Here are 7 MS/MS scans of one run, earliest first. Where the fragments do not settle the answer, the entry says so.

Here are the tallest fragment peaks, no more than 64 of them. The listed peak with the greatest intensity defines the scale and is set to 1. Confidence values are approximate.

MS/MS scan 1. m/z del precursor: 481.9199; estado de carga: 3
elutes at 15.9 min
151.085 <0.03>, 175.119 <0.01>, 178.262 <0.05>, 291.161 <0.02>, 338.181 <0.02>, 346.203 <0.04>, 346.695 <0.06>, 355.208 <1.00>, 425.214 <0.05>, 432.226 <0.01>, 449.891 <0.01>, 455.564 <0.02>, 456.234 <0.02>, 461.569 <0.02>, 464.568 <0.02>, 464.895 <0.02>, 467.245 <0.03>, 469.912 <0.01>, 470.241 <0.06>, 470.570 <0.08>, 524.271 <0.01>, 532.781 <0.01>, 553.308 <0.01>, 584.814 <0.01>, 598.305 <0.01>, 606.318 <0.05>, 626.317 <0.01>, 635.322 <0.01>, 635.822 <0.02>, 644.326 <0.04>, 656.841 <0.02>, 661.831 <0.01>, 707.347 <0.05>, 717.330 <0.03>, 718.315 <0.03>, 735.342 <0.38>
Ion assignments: 175.119 (y1), 291.161 (y4^2), 346.203 (y5-H2O^2), 346.695 (y5-NH3^2), 355.208 (y5^2), 425.214 (y3), 432.226 (b7^2), 532.781 (y8-NH3^2), 606.318 (y9-NH3^2), 626.317 (b10-H2O^2), 635.322 (b10^2), 635.822 (b10^2 M+1), 656.841 (y10-NH3^2), 707.347 (a6), 717.330 (b6-H2O), 718.315 (b6-NH3), 735.342 (b6)
Best candidate: NTFRSEKRYSR
How sure: very likely, 90%

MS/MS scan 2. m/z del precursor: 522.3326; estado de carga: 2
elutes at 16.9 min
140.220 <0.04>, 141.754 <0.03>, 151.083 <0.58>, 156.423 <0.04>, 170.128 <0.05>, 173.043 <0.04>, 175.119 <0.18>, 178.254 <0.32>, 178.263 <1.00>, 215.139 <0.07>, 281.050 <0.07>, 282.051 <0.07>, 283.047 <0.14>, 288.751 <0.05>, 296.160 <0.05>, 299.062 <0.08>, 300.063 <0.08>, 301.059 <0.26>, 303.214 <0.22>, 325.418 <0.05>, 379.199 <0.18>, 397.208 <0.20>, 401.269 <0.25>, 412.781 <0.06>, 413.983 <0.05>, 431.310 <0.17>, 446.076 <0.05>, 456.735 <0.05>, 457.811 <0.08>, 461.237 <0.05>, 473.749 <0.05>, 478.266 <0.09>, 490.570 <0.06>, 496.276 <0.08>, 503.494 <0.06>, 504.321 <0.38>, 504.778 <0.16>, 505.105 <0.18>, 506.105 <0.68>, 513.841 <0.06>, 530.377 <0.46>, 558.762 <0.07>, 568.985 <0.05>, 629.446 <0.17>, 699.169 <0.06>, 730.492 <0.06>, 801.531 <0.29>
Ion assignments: 175.119 (y1), 215.139 (a2), 296.160 (b3-H2O), 303.214 (y2), 397.208 (b4-H2O), 401.269 (y7^2), 431.310 (y3), 457.811 (y8^2), 496.276 (b5-H2O), 530.377 (y4), 629.446 (y5), 730.492 (y6), 801.531 (y7)
Best candidate: EIATVVKKR
How sure: near certain, 99%

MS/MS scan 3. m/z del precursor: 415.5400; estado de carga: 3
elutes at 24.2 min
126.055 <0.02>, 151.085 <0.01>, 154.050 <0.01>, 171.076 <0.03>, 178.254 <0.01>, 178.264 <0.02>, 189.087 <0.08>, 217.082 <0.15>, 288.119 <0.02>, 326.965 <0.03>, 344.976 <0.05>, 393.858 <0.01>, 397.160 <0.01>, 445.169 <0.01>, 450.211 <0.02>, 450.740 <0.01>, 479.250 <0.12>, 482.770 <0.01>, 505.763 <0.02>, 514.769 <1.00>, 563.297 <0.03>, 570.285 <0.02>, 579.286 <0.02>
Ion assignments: 189.087 (a2), 217.082 (b2), 482.770 (y9-CH4SO^2), 505.763 (y9-H2O^2), 514.769 (y9^2), 563.297 (y4)
Best candidate: TDSAHGLQM(ox)LR
How sure: toss-up, 60%
Close rivals: SEPRPSKEVES (long shot, 15%)
The fragments do not clearly separate these candidates.

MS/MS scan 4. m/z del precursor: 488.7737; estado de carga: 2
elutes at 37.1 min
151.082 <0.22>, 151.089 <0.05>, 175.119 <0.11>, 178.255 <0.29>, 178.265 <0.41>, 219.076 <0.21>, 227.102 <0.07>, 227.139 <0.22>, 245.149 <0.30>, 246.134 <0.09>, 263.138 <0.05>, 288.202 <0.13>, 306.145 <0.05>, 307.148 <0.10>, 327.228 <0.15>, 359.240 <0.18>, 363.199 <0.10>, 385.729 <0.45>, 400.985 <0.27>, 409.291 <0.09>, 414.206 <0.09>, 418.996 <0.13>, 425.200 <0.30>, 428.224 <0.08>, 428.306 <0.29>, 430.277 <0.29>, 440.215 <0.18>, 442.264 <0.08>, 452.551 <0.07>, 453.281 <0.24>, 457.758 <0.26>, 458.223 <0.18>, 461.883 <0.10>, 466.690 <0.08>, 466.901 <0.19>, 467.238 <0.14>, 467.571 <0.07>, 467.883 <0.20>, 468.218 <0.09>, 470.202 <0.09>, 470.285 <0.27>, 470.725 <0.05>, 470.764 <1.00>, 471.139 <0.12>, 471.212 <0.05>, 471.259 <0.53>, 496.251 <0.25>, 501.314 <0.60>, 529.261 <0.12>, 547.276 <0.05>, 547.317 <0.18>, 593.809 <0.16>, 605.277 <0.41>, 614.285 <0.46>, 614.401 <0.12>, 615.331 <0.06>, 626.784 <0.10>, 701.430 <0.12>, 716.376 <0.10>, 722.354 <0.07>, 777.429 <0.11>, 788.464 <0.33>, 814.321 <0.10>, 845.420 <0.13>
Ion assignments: 175.119 (y1), 288.202 (y2), 359.240 (y3), 385.729 (y8-H2O^2), 430.277 (y4), 458.223 (b5-H2O), 501.314 (y5), 529.261 (b6-H2O), 547.276 (b6), 614.401 (y6), 701.430 (y7), 788.464 (y8)
Best candidate: TSSSLAAALR
How sure: near certain, 99%

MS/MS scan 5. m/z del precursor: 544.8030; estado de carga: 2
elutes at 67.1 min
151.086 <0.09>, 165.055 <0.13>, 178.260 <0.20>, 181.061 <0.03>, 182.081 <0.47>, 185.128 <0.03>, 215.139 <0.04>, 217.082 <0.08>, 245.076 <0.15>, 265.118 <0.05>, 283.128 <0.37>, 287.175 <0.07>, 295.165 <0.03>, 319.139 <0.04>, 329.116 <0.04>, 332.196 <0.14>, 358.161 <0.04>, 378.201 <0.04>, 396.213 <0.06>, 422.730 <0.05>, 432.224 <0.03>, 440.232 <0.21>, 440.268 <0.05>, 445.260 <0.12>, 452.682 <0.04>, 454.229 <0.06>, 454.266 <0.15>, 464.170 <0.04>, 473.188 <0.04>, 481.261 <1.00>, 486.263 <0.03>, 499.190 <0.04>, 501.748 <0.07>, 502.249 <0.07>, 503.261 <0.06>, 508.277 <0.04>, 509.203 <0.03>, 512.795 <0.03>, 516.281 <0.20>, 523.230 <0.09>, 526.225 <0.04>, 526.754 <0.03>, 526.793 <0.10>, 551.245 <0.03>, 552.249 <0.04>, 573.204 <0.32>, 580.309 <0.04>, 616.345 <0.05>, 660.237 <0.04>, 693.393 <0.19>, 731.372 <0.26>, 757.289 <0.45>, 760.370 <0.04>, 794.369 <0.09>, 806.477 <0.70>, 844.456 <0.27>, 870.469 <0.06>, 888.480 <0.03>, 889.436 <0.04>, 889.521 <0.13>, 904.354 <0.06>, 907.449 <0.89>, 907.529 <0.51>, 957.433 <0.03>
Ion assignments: 182.081 (y1), 265.118 (y2-H2O), 283.128 (y2), 378.201 (y3-H2O), 396.213 (y3), 445.260 (b8-H2O^2), 454.266 (b8^2), 486.263 (y8-H2O^2), 580.309 (b5), 693.393 (b6), 806.477 (b7), 870.469 (y7-H2O), 888.480 (y7), 889.521 (b8-H2O), 907.529 (b8)
Best candidate: VTLHELLTY
How sure: near certain, 99%
Probably mixed in: DEIDLHALY (2+), giving 245.076 (b2), 295.165 (y2), 358.161 (b3), 473.188 (b4), 503.261 (y4), 616.345 (y5), 731.372 (y6), 794.369 (b7), 844.456 (y7), 907.449 (b8)

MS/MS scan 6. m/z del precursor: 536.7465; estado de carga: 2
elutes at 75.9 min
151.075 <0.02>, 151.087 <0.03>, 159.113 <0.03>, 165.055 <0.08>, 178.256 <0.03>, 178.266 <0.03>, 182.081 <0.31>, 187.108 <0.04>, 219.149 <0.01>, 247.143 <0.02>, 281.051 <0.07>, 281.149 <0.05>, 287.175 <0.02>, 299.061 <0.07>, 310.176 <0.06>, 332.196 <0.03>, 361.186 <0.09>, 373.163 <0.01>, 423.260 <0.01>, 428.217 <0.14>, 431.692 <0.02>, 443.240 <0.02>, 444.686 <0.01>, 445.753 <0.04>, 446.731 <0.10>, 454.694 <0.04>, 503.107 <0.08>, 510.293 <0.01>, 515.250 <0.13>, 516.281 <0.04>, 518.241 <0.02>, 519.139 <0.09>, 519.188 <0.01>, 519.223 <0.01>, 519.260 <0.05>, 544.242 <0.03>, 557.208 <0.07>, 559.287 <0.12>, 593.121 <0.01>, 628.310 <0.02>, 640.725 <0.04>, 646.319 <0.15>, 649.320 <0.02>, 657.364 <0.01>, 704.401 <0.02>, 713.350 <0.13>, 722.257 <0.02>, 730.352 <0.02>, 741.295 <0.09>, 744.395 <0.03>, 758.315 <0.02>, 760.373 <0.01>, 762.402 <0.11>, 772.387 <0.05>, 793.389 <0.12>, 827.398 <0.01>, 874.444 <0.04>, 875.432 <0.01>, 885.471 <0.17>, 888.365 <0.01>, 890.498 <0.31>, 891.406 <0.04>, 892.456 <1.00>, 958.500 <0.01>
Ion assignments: 182.081 (y1), 332.196 (b3), 516.281 (b5), 557.208 (y4), 741.295 (y6), 760.373 (b7), 888.365 (y7), 891.406 (b8)
Best candidate: AIFPSPM(ox)MY
How sure: likely, 75%
Close rivals: AIFPSPMM(ox)Y (long shot, 15%)
The doubt is over which residue is modified.
Probably mixed in: FVNPTSFVY (2+), giving 247.143 (b2), 281.149 (y2), 361.186 (b3), 428.217 (y3), 515.250 (y4), 559.287 (b5), 646.319 (b6), 713.350 (y6), 793.389 (b7), 827.398 (y7), 892.456 (b8)

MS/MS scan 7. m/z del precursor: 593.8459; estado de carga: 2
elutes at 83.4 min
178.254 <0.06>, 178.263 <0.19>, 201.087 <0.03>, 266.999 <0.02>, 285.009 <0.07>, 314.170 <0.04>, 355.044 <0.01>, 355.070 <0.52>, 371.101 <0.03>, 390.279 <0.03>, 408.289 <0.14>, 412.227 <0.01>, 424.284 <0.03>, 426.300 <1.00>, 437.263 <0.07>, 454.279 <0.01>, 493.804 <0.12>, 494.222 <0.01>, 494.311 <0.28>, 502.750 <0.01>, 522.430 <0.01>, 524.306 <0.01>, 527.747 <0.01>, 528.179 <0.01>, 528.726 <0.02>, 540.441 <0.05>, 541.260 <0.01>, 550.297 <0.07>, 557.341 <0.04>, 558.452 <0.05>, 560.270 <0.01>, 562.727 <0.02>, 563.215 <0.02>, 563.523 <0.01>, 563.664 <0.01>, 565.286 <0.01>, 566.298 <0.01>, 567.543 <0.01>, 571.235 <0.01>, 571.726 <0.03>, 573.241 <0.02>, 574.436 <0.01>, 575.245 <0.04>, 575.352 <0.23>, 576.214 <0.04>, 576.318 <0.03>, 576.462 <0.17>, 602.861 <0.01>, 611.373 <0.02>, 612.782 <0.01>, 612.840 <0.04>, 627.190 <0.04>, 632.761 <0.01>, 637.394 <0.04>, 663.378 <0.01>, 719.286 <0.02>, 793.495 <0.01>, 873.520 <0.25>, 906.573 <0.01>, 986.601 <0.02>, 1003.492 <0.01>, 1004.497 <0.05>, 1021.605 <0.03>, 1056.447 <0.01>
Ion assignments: 201.087 (b2), 314.170 (b3), 437.263 (y7^2), 493.804 (y8^2), 524.306 (b5), 550.297 (y4), 637.394 (b6), 663.378 (y5), 793.495 (b7), 873.520 (y7), 906.573 (b8), 986.601 (y8), 1021.605 (b9)
Best candidate: AELPLIRLDF
How sure: near certain, 99%

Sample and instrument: The sample comes from Homo sapiens. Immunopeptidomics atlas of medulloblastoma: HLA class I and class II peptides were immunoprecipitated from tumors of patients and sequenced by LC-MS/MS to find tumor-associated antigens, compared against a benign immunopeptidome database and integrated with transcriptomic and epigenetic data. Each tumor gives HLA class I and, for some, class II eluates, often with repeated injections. Conditions of this sample: material: brain tumor tissue; clinical group: medulloblastoma; extract: HLA class I immunoprecipitation (W6/32). No protease step here; the peptides were measured undigested. For these measurements the instrument was Orbitrap Fusion Lumos and fragmentation was done by CID.